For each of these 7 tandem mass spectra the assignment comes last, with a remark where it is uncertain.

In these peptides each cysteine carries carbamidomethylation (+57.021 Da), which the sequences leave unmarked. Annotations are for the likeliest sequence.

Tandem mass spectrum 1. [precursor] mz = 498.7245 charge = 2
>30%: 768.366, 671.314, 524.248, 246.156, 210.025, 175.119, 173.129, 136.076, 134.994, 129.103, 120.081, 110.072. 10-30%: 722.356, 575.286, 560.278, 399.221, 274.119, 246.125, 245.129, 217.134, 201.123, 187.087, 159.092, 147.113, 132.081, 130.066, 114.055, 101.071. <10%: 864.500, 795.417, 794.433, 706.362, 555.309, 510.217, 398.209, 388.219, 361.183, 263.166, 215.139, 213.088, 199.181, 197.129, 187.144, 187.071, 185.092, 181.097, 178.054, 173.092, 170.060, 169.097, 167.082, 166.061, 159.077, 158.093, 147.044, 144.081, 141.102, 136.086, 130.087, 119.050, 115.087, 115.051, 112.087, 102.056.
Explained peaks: 175.119 is y1 | 246.156 is y2 | 361.183 is y3 | 524.248 is y4 | 671.314 is y5 | 768.366 is y6 | 114.055 is b1 | 158.093 is y1-17 | 159.077 is internal DA-28 | 185.092 is internal DP-28 | 187.071 is internal DA | 213.088 is internal DP | 217.134 is internal PF-28 | 245.129 is internal PF | 112.087 is Imm-R-17 | 120.081 is Imm-F | 136.076 is Imm-Y
Interpretation: [+42.0106]-ADPFYDAR, near certain, 98%

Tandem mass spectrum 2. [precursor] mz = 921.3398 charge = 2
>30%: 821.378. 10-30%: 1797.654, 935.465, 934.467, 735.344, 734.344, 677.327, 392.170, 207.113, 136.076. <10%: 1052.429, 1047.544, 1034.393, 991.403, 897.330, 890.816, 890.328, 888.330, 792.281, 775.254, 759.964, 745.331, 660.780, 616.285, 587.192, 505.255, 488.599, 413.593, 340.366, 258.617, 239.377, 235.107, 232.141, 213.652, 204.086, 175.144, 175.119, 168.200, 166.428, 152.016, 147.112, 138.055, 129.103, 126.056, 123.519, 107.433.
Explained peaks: none
Interpretation: no confident match

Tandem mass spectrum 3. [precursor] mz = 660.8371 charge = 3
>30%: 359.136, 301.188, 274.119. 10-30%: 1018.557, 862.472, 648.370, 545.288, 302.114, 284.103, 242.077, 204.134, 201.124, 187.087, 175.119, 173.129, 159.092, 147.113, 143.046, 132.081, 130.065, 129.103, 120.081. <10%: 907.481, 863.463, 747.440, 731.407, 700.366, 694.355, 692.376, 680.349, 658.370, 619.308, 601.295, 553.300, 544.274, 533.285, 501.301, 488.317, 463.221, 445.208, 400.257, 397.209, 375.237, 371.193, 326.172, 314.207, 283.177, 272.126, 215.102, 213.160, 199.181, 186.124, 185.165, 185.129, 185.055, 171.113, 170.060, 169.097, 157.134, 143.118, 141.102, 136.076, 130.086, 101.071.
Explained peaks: none
Interpretation: no confident match

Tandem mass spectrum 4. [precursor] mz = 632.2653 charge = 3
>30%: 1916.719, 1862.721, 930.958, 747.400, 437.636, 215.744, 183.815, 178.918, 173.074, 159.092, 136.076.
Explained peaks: none
Interpretation: no reliable match

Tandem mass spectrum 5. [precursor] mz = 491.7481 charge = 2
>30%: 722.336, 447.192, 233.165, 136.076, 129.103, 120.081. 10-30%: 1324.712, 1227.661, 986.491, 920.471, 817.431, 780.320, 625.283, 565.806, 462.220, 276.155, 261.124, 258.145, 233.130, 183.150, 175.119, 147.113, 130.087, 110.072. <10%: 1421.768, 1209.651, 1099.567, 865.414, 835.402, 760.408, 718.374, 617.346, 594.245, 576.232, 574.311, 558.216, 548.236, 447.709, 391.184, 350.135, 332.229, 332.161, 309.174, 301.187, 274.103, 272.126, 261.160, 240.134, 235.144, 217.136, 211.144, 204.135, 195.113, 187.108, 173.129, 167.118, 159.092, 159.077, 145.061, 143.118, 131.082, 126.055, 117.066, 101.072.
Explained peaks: 147.113 is y1 | 276.155 is y2 | 391.184 is y3 | 462.220 is y4 | 625.283 is y5 | 722.336 is y6 | 261.160 is b2 | 129.103 is y1-18 | 130.087 is y1-17 | 258.145 is y2-18 | 233.165 is a2 | 233.130 is internal PY-28 | 261.124 is internal PY | 332.161 is internal PYA | 350.135 is internal YAD | 576.232 is internal PYADE | 120.081 is Imm-F | 136.076 is Imm-Y
Interpretation: LFPYADEK, near certain, 98%

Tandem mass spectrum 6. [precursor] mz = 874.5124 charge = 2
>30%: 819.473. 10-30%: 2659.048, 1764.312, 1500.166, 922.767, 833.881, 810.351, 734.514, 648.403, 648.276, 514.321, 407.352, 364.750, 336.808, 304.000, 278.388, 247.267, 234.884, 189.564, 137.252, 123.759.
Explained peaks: 819.473 is b7
Interpretation: RLLFFAARWAIVER, toss-up, 40%

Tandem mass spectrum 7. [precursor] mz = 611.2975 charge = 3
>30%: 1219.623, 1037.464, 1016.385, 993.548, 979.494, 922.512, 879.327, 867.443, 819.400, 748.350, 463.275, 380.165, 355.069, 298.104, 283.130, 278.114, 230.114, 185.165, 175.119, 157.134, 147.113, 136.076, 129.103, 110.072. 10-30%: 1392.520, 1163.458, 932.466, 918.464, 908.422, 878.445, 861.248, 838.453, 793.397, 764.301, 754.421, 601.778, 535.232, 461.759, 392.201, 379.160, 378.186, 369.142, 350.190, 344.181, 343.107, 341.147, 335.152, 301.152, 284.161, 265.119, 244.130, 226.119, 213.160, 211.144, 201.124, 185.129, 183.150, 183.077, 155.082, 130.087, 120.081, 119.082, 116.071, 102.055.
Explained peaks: none
Interpretation: not identified

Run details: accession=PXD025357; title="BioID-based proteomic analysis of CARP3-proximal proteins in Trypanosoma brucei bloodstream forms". The sample was sourced from Trypanosoma brucei. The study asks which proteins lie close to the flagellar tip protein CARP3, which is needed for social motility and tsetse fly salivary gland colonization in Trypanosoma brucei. enzyme=trypsin. Spectra were acquired on Q Exactive. Multiply charged fragments may be listed at their singly charged m/z, since the data were charge-deconvoluted.